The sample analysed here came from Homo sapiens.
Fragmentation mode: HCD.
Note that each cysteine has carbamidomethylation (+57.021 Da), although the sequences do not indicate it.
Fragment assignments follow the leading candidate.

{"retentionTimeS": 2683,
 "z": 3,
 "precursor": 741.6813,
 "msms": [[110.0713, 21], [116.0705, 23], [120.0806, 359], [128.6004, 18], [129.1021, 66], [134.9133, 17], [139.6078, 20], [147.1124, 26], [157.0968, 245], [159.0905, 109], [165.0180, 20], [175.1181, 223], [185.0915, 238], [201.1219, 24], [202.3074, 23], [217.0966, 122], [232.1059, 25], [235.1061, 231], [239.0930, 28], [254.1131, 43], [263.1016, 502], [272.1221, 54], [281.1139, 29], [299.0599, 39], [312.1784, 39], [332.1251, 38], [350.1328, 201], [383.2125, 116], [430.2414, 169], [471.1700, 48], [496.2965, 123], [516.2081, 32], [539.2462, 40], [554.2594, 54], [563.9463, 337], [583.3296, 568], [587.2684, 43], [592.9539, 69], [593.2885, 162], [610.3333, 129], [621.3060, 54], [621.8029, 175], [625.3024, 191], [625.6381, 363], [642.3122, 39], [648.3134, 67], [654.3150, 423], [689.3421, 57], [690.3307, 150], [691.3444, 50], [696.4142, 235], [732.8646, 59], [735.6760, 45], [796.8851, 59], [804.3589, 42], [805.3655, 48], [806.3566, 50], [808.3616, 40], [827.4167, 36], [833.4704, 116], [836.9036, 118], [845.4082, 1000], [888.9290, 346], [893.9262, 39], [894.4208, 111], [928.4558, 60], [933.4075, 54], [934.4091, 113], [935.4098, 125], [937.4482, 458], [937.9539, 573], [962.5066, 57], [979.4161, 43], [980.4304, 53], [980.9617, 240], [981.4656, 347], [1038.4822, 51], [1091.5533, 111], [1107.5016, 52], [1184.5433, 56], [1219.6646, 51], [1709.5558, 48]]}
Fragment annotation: y1 175.1181, y2 312.1784, y3 383.2125, y4 496.2965, y5 583.3296, y6 696.4142, y7 833.4704, y8 962.5066, y9 1091.5533, y10 1219.6646, y10^2+ 610.3333, y13^2+ 796.8851, y14^2+ 845.4082, y15^2+ 888.9290, y16^2+ 937.4482, y16^3+ 625.3024, y17^2+ 980.9617, y17^3+ 654.3150, y18^2+ 1038.4822, b2 263.1016, b3 350.1328, y14-NH3^2+ 836.9036, y16-H2O^2+ 928.4558, b3-H2O 332.1251, b5-H2O 516.2081, a2 235.1061, prec-H2O^3+ 735.6760, SP-CO internal 157.0968, SP internal 185.0915, IS internal 201.1219, SPS-H2O internal 254.1131, SPS internal 272.1221, PEED internal 471.1700, Imm-H 110.0713, Imm-F 120.0806, y16^3+ iso1 625.6381, y16^2+ iso1 937.9539, y17^2+ iso1 981.4656
Proposed peptide: FDSPSPEEDKEEHISLAHR
Match probability: 99%
Close rivals: none in contention
Chemical formula: C95H143N27O35; Calculated monoisotopic mass: 2222.0240 Da; Error: -0.9 ppm; Explained intensity: 73%; Bond coverage: 16 of 18; Source protein: SH3 domain-containing kinase-binding protein 1 (SH3KBP1, Q96B97); Location: 507-525